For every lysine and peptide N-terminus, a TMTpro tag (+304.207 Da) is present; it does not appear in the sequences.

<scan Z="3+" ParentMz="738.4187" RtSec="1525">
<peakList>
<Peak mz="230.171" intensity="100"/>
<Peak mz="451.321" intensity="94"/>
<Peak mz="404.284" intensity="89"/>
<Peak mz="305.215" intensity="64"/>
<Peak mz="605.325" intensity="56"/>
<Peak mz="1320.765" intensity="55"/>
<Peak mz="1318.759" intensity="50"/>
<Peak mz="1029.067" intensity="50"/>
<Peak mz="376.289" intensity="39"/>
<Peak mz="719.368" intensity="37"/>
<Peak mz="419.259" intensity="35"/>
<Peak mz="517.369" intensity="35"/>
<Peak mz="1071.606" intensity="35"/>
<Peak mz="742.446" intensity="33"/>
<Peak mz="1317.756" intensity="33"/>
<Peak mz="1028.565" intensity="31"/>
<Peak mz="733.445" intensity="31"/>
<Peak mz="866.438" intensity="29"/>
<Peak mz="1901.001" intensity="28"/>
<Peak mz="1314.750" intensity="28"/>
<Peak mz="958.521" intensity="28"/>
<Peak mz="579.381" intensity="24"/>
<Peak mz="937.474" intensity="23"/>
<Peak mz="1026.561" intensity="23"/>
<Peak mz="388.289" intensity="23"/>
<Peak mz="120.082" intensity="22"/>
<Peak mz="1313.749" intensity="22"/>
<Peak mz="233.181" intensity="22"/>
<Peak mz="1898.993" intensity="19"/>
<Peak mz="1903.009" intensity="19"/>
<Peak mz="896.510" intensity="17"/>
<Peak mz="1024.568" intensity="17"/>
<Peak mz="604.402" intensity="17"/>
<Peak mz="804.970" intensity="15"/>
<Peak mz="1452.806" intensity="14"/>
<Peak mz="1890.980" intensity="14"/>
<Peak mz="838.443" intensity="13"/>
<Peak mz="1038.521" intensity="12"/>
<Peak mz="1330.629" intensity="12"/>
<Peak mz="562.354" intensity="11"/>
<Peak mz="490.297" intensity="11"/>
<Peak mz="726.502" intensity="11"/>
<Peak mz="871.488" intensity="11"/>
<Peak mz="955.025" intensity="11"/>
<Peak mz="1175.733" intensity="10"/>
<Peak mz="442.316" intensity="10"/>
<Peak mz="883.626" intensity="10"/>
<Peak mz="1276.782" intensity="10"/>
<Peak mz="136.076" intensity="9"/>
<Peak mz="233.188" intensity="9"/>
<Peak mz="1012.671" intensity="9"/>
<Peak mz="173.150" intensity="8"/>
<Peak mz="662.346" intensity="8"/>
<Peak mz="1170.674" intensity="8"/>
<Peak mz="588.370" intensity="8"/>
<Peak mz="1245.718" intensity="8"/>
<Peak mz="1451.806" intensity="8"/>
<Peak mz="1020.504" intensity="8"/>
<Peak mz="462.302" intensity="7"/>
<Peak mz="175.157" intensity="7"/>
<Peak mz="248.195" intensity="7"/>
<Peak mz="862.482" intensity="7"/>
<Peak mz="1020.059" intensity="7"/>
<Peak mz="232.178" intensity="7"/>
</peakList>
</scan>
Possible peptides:
1. NADGGFATYEKK, probability 99%
Elemental formula: C81[13C]21H160N18[15N]6O29
Monoisotopic mass: 2212.2310 Da
Share of listed intensity explained: 34%
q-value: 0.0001
Protein match: Lanosterol synthase (Lss, Q8BLN5)
Species: Mus musculus
Observed mass: 2212.234 Da
Peak identities: y1 +K at 451.321; y2 +K at 883.626; y2(2+) at 442.316; y3 +E at 1012.671; y4 +Y at 1175.733; y4(2+) at 588.370; y5 +T at 1276.782; y9(2+) at 804.970; y10(2+) +D at 862.482; b1 +N at 419.259; b2 +A at 490.297; b3 +D at 605.325; b4 +G at 662.346; b5 +G at 719.368; b6 +F at 866.438; b7 +A at 937.474; b8 +T at 1038.521; b10 +YE at 1330.629; b8-H2O at 1020.504; a2 at 462.302; a6 at 838.443; imm F at 120.082; imm Y at 136.076; cleaved tag at 305.215

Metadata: The analysed material came from Mus musculus. The study examines how protein solubility changes in mouse liver with age, profiling soluble and insoluble (insolubilome) protein fractions. Liver tissue fractions from mice of different ages were TMT 18-plex labelled, pooled and fractionated, so each run holds all conditions. Liver fractions run on short gels, in-gel trypsin digestion, TMT 18-plex labelling, pooled, basic pH reverse-phase offline fractionation, nano C18 acidic LC-MS/MS (90 min) in data-dependent HCD mode. Sample conditions: run type: fraction series; material: liver; fraction: 48. Digestion: trypsin. The spectra come from Orbitrap Exploris 480, and fragmentation was by HCD.